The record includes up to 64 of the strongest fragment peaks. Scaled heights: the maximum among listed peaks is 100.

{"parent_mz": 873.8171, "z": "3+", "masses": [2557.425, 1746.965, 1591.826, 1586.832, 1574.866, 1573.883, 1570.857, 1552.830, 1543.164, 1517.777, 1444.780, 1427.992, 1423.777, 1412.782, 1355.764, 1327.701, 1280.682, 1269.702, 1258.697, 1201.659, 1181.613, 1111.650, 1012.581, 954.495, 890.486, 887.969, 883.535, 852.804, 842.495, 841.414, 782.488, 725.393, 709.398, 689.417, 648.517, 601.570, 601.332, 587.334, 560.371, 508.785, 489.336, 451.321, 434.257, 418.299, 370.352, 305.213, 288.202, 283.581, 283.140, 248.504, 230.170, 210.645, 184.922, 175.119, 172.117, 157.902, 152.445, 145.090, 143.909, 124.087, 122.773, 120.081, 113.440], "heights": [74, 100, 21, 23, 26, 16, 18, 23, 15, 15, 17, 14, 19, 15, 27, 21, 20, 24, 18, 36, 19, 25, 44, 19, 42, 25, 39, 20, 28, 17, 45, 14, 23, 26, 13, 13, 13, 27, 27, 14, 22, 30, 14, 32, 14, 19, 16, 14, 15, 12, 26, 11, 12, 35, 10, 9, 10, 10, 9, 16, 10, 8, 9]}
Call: (+304.21)-IAAENSIGM(+15.99)GPFVETPNALVIR (90%)
Error: +8.9 ppm
Source protein: Titin (Ttn, A2ASS6)
Species: Mus musculus
Precursor neutral mass: 2618.429 Da
Residues whose order the peaks leave open: N5-S6, I7-M9, P16-V20
Fragment annotation: F immonium = 120.08, y1 = 175.12, internal-PNA = 283.14, y2 = 288.20, tag ion = 305.21, b1 = 418.30, b2 = 489.34, b3 = 560.37, b4 = 689.42, y7 = 782.49, y8 = 883.54, b6 = 890.49, y9 = 1012.58, y10 = 1111.65, y11 = 1258.70, y12 = 1355.76, y13 = 1412.78, b12-CH4SO = 1444.78

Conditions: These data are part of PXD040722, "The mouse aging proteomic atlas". The sample was prepared from Mus musculus. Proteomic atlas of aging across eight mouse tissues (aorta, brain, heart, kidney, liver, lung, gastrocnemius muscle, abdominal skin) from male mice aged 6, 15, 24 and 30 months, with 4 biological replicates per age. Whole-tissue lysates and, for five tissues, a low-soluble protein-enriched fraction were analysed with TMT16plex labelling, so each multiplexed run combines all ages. The sample: strain: C57BL/6J; genotype: wild type; mixed in run: ages 6, 15, 24 and 30 months. Digestion of the proteins employed trypsin. The instrument used was Orbitrap Fusion Lumos.